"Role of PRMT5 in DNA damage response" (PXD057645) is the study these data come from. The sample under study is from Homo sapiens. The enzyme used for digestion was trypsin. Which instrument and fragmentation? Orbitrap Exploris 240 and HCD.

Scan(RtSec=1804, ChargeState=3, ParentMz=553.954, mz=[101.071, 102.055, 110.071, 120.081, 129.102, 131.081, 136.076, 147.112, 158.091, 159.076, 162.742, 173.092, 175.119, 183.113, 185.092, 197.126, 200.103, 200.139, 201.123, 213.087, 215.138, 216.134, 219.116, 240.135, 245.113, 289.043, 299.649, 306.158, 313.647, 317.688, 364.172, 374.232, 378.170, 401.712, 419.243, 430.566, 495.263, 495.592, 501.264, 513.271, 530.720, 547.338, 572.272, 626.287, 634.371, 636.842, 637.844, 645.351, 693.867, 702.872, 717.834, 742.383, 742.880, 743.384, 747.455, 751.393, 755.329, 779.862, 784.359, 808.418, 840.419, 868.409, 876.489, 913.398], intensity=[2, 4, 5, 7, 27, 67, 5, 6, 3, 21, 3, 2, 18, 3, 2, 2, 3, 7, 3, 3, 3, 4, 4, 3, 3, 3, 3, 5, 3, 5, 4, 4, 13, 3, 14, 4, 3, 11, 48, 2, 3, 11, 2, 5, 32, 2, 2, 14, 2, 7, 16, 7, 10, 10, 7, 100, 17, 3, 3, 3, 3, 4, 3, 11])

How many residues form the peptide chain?
Peptide length = 14 residues.

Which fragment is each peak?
{"175.119": "y1", "306.158": "y2", "419.243": "y3", "547.338": "y4", "634.371": "y5", "317.688": "y5^2", "747.455": "y6", "374.232": "y6^2", "876.489": "y7", "645.351": "y10^2", "702.872": "y11^2", "751.393": "y12^2", "501.264": "y12^3", "159.076": "b2", "784.359": "b7", "913.398": "b8", "158.091": "y1-NH3", "636.842": "y10-NH3^2", "693.867": "y11-H2O^2", "742.383": "y12-H2O^2", "742.880": "y12-NH3^2", "131.081": "a2", "183.113": "int IS-H2O", "185.092": "int PD-CO", "201.123": "int IS", "213.087": "int PD", "216.134": "int SK", "626.287": "int PDRQE", "755.329": "int PDRQEE", "101.071": "Q immonium", "102.055": "E immonium", "743.384": "y12-NH3^2 isotope"}

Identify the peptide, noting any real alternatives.
SAPDRQEEISKLMR - 0.99